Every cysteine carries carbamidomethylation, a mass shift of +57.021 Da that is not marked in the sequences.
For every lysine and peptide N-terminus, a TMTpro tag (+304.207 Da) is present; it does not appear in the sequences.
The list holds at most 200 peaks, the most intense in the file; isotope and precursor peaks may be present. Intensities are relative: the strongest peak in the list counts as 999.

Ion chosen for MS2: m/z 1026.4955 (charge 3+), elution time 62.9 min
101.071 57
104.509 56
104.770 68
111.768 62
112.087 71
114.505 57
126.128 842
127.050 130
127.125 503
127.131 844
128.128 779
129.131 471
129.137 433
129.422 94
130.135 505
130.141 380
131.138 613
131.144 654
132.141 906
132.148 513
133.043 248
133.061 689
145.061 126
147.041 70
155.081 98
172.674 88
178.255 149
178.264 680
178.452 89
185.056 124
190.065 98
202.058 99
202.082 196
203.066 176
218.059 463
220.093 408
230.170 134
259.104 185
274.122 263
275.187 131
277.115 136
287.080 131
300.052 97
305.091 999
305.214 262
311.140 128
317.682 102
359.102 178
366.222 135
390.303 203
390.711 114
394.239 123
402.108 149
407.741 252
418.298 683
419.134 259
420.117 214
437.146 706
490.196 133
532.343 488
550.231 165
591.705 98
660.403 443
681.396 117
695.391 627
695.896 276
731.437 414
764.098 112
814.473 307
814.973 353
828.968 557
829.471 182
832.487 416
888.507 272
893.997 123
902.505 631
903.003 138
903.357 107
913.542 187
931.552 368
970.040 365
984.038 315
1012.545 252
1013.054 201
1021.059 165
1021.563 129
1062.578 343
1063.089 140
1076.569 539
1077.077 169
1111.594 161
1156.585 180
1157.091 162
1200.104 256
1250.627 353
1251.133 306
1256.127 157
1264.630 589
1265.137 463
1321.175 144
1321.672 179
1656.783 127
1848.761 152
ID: LNQATVTSNRPGLFYGQCSEICGSN
ID confidence: almost certain, 99%
Modifications: only the fixed ones
Monoisotopic mass: 3076.4667 Da
Error: -0.7 ppm
Intensity explained: 76%
Bonds covered: 18 of 24
Observed mass: 3076.465 Da
Cleavage: one end was not made by the enzyme
Order not shown by the fragments: T7-R10, P11-L13, S24-N25
Marked peaks: 101.071 [Q immonium] | 112.087 [R-NH3 immonium] | 126.128 [reporter] | 127.050 [internal-GS-H2O] | 127.125 [reporter] | 127.131 [reporter] | 128.128 [reporter] | 129.131 [reporter] | 129.137 [reporter] | 130.135 [reporter] | 130.141 [reporter] | 131.138 [reporter] | 131.144 [reporter] | 132.141 [reporter] | 132.148 [reporter] | 133.043 [C(cam) immonium] | 145.061 [internal-GS] | 155.081 [internal-PG] | 190.065 [internal-CG-CO] | 202.082 [y2-H2O] | 203.066 [y2-NH3] | 218.059 [internal-CG] | 220.093 [y2] | 259.104 [y3-H2O] | 274.122 [internal-IC] | 277.115 [y3] | 287.080 [internal-CGS-H2O] | 305.091 [internal-CGS] | 305.214 [cleaved tag] | 311.140 [internal-FY] | 390.303 [a1] | 418.298 [b1] | 419.134 [y4-H2O] | 420.117 [y4-NH3] | 437.146 [y4] | 490.196 [internal-CSEI] | 532.343 [b2] | 550.231 [y5] | 660.403 [b3] | 695.391 [b10²⁺] | 695.896 [b10²⁺ isotope] | 731.437 [b4] | 814.473 [b5-H2O] | 828.968 [b13²⁺] | 829.471 [b13²⁺ isotope] | 832.487 [b5] | 893.997 [b14-NH3²⁺] | 902.505 [b14²⁺] | 903.003 [b14²⁺ isotope] | 913.542 [b6-H2O] | 931.552 [b6] | 984.038 [b15²⁺] | 1012.545 [b16²⁺] | 1013.054 [b16²⁺ isotope] | 1076.569 [b17²⁺] | 1077.077 [b17²⁺ isotope] | 1156.585 [b18²⁺] | 1157.091 [b18²⁺ isotope] | 1200.104 [b19²⁺] | 1256.127 [b20-NH3²⁺] | 1264.630 [b20²⁺] | 1265.137 [b20²⁺ isotope] | 1321.175 [b21²⁺] | 1321.672 [b21²⁺ isotope]

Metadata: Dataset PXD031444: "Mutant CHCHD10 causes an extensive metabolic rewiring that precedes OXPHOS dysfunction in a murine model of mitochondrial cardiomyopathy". In terms of species, the sample is from Mus musculus. Sample conditions: material: heart. Cleavage enzyme: trypsin. Spectra were acquired by HCD fragmentation; the instrument was Orbitrap Fusion Lumos.